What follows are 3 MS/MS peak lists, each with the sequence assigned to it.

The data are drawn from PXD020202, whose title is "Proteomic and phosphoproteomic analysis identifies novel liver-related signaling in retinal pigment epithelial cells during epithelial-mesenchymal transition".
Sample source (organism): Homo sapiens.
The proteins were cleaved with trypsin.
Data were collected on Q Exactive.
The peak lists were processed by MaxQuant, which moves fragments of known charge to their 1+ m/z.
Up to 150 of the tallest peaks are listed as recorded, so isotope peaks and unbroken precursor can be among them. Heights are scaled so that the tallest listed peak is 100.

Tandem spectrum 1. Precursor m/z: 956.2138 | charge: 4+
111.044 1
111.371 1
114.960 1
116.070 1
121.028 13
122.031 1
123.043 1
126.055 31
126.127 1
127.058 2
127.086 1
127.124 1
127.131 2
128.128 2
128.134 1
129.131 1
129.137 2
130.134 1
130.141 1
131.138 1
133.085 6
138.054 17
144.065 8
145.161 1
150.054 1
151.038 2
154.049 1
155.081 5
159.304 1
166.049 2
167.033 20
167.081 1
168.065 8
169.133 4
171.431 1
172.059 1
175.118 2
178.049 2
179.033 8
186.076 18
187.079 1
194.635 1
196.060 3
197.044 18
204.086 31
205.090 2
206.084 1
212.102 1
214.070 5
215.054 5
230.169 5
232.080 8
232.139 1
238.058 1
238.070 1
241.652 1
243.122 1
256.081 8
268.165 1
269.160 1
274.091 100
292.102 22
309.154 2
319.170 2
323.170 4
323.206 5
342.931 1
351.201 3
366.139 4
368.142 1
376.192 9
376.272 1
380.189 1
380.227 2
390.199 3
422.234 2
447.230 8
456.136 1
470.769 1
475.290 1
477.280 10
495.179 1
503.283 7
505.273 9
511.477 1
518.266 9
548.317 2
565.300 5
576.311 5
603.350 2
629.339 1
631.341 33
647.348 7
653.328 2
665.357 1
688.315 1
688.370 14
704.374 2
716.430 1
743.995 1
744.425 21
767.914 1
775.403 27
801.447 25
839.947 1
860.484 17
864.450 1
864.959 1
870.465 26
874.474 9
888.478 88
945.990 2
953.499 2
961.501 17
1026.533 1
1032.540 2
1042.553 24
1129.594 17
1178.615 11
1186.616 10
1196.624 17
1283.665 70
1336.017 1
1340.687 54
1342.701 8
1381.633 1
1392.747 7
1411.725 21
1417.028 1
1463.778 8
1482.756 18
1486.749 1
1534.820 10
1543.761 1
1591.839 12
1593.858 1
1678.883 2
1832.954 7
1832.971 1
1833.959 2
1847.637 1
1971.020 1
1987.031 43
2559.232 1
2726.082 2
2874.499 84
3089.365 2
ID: [+229.1629]-C[+57.0215]LQLGSPGPGPVAAGPGPASVSGLAAGSGR, carrying O-linked sugar of composition HexNAc1Hex1NeuAc2 (+947.323 Da) at an undetermined site
Confidence: strong
Neutral mass: 3820.826 Da
Annotation: reporter ion 126.13; internal PG-CO 127.09; reporter ion 127.12; reporter ion 127.13; reporter ion 128.13; reporter ion 128.13; reporter ion 129.13; reporter ion 129.14; reporter ion 130.13; reporter ion 130.14; reporter ion 131.14; HexNAc fragment 138.05; HexNAc fragment 144.07; internal PG 155.08; HexNAc-2H2O 168.07; y1 175.12; HexNAc-H2O 186.08; HexNAc-H2O iso1 187.08; HexNAc 204.09; HexNAc iso1 205.09; internal GPG 212.10; whole tag 230.17; y2 232.14; internal PVA 268.17; NeuAc-H2O 274.09; NeuAc 292.10; internal PGPG 309.15; y3 319.17; internal PGPA 323.17; internal PGPV 351.20; HexHexNAc 366.14; y4 376.19; b1 390.20; y5 447.23; a2 475.29; b2 503.28; internal PGPGPV 505.27; y6 518.27; y13(2+) 565.30; a3 603.35; b3 631.34; y8 688.37; a4 716.43; b4 744.43; y9 775.40; b5 801.45; y20(2+) 839.95; a6 860.48; b6-H2O 870.47; y10 874.47; b6 888.48; y11 961.50; Y1(3+) 1026.53; y12 1032.54; b8 1042.55; y13 1129.59; b10-H2O 1178.62; y14 1186.62; b10 1196.62; y15 1283.67; y16 1340.69; b12 1392.75; y17 1411.73; b13 1463.78; y18 1482.76; b14 1534.82; b15 1591.84; y20 1678.88; y22 1832.95; y22 iso1 1833.96; y24 1987.03; Y0 2874.50

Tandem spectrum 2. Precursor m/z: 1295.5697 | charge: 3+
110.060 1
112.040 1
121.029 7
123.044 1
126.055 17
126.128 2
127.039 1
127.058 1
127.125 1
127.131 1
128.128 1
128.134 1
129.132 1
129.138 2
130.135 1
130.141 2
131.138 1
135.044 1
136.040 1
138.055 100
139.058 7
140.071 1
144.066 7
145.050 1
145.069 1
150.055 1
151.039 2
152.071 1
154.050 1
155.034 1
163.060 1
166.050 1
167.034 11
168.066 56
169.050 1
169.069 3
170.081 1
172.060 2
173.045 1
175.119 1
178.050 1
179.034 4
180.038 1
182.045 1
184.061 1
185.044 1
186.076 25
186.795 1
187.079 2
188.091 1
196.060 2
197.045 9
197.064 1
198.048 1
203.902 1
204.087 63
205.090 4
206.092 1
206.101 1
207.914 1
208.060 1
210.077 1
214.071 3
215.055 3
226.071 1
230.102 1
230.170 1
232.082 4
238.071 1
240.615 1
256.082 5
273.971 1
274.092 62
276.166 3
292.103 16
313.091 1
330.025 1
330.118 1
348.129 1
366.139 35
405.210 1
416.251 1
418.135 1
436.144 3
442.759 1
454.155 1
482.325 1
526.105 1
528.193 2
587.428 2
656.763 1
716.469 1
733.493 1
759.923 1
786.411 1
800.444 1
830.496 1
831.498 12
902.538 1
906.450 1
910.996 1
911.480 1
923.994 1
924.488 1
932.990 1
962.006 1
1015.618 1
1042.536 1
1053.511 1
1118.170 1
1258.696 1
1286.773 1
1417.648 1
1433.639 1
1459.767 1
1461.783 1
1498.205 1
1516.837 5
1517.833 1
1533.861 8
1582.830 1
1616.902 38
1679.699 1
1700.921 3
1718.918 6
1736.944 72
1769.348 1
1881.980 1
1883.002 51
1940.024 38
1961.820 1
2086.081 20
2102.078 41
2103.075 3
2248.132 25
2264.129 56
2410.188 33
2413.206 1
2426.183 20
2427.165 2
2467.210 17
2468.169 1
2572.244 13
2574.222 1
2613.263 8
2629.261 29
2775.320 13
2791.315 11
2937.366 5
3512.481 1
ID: [+229.1629]-K[+229.1629]EDALN[+2350.8304]ETR
Confidence: strong
Modifications: a TMT 6/10/11-plex tag on the N-terminus, a TMT 6/10/11-plex tag on K1 and an N-glycan of composition HexNAc4Hex5Fuc1NeuAc2 on N6; Neutral mass: 3883.687 Da
Annotation: reporter ion 126.13; reporter ion 127.13; reporter ion 127.13; reporter ion 128.13; reporter ion 128.13; reporter ion 129.13; reporter ion 129.14; reporter ion 130.14; reporter ion 130.14; reporter ion 131.14; HexNAc fragment 138.06; HexNAc fragment iso1 139.06; HexNAc fragment 144.07; HexNAc fragment iso1 145.07; HexNAc-2H2O 168.07; HexNAc-2H2O iso1 169.07; HexNAc-H2O 186.08; HexNAc-H2O iso1 187.08; HexNAc 204.09; HexNAc iso1 205.09; HexNAc iso2 206.09; whole tag 230.17; NeuAc-H2O 274.09; y2 276.17; NeuAc 292.10; HexHexNAc 366.14; Hex2HexNAc 528.19; b1 587.43; b3 831.50; Y0 1533.86; Y1 1736.94; Y1+Fuc 1883.00; Y2 1940.02; Y2+Fuc 2086.08; Y3 2102.08; Y3 iso1 2103.08; Y4 2264.13; Y5 2426.18

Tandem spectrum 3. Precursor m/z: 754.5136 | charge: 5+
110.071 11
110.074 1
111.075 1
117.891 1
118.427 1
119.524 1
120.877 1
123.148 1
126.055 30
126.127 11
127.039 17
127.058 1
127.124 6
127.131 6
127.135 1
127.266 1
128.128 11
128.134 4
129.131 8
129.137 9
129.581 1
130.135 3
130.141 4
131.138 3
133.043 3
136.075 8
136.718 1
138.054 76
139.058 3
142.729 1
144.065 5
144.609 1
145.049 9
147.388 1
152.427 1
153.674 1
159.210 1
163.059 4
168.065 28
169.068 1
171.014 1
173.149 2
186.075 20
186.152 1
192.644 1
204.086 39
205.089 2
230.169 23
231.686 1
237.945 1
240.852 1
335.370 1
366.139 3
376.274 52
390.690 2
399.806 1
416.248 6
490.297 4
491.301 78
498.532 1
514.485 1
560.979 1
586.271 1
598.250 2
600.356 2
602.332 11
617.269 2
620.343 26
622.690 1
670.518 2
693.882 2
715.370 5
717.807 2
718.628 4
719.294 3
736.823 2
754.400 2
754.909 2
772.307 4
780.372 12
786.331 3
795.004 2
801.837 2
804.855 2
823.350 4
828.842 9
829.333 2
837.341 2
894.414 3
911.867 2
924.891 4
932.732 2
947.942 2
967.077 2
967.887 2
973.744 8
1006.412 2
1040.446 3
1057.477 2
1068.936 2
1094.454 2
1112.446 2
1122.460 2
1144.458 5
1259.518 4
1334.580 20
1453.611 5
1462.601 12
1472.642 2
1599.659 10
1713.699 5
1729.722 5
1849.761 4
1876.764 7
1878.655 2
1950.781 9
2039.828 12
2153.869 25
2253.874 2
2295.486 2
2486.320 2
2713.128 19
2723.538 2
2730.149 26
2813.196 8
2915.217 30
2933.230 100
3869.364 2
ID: [+229.1629]-WGQNC[+57.0215]SC[+57.0215]HHGGYYNC[+57.0215]EDK[+229.1629], glycosylated (about 1038 Da of glycan, composition uncertain)
Confidence: strong
Neutral mass: 3767.532 Da
Annotation: immonium H 110.07; immonium H iso1 111.08; reporter ion 126.13; reporter ion 127.12; reporter ion 127.13; reporter ion 127.14; reporter ion 128.13; reporter ion 128.13; reporter ion 129.13; reporter ion 129.14; reporter ion 130.14; reporter ion 130.14; reporter ion 131.14; immonium C(cam) 133.04; immonium Y 136.08; HexNAc fragment 138.05; HexNAc fragment iso1 139.06; HexNAc fragment 144.07; HexNAc-2H2O 168.07; HexNAc-2H2O iso1 169.07; HexNAc-H2O 186.08; HexNAc 204.09; HexNAc iso1 205.09; whole tag 230.17; HexHexNAc 366.14; y1 376.27; y4(2+) 390.69; b1 416.25; y2 491.30; y3-H2O 602.33; y3 620.34; b4 715.37; y17(3+) 772.31; y4 780.37; y11(2+) 804.86; b12(2+) 837.34; y5 894.41; y6-NH3 1040.45; y6 1057.48; b7 1122.46; b8 1259.52; y9 1334.58; b10 1453.61; b14 1950.78; Y0 2730.15; Y1 2933.23